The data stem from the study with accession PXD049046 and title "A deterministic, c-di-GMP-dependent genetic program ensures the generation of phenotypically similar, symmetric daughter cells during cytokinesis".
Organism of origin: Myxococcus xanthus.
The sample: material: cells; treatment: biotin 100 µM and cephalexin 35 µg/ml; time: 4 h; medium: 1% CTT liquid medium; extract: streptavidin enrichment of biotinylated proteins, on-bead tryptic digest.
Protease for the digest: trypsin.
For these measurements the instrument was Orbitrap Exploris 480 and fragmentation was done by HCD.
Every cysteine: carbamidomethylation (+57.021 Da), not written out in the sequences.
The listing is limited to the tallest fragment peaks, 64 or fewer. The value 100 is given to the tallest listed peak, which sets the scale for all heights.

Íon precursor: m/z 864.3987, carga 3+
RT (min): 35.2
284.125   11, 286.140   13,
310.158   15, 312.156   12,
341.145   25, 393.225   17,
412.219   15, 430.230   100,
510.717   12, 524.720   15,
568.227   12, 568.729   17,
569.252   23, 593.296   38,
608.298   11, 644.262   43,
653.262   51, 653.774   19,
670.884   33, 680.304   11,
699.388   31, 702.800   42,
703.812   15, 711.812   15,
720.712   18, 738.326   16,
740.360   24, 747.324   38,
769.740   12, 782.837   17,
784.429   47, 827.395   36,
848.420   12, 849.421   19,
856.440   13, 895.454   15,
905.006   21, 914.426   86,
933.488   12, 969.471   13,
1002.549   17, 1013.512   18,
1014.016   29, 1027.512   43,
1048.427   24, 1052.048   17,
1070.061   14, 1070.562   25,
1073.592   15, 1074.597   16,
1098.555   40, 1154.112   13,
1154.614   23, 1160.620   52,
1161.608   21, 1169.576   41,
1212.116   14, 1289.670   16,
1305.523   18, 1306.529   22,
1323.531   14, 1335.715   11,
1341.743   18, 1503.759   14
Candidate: YDAHPMSM[+15.9949]VSSTVAALSSFYPDAK
Match probability: 0.60
Other candidates: YDAHPM[+15.9949]SMVSSTVAALSSFYPDAK (0.40)
Same sequence; the site is what is uncertain.
Precursor neutral mass: 2590.174 Da
Annotated peaks for the first candidate:
284.125	int PDA
412.219	y(4)-H2O
430.230	y(4)
524.720	b(9)^2
568.227	b(10)^2
593.296	y(5)
653.262	b(12)-H2O^2
702.800	b(13)-H2O^2
711.812	b(13)^2
738.326	b(14)-H2O^2
740.360	y(6)
747.324	b(14)^2
782.837	b(15)^2
827.395	y(7)
895.454	y(17)^2
914.426	y(8)
1027.512	y(9)
1048.427	b(9)
1098.555	y(10)
1169.576	y(11)
1305.523	b(12)-H2O
1306.529	b(12)-H2O M+1
1323.531	b(12)